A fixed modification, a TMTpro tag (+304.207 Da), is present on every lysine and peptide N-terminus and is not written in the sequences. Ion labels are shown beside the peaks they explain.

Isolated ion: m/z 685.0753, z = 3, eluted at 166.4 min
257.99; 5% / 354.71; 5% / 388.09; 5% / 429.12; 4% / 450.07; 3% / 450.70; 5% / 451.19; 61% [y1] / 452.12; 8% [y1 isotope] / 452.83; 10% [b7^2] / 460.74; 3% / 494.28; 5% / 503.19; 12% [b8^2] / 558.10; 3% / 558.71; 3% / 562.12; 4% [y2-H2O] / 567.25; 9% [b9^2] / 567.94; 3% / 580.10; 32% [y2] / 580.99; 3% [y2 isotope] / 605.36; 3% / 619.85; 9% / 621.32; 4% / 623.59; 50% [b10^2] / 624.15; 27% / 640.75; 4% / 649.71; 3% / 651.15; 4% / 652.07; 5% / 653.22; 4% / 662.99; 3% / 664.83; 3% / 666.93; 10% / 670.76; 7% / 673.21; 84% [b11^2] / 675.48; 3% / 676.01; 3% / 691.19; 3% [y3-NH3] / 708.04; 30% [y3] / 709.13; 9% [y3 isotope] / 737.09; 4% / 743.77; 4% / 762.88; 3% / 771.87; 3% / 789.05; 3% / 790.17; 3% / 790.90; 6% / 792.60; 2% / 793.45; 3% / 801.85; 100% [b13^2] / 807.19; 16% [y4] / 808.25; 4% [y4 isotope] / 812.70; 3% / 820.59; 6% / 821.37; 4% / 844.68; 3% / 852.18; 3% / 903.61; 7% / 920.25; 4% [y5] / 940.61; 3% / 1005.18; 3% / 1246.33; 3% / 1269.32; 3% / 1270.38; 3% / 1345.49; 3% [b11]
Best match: TAGASVLTQLVQEK (near certain, 99%)
Modifications: only the fixed ones
Elemental formula: C78[13C]14H159N19[15N]4O28
Calculated monoisotopic mass: 2052.2076 Da
Precursor mass error: -1.7 ppm
Intensity explained: 68%
Cleavages seen: 7 of 13
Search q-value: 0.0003
Precursor neutral mass: 2052.204 Da
Order not shown by the fragments: T1-L7

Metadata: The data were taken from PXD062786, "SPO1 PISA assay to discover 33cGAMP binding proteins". Sample organism: Bacillus phage SPO1. Conditions of this sample: material: phage-infected cell lysate; extract: soluble protein after heat treatment (PISA); multiplexed conditions: buffer control, 3′3′-cGAMP 200 µM, 3′3′-cGG 200 µM; heat gradient 48–58 °C. The proteins had been digested by trypsin. Fragmentation: CID; instrument: Orbitrap Eclipse. Fragment m/z values are accurate only to about 0.5.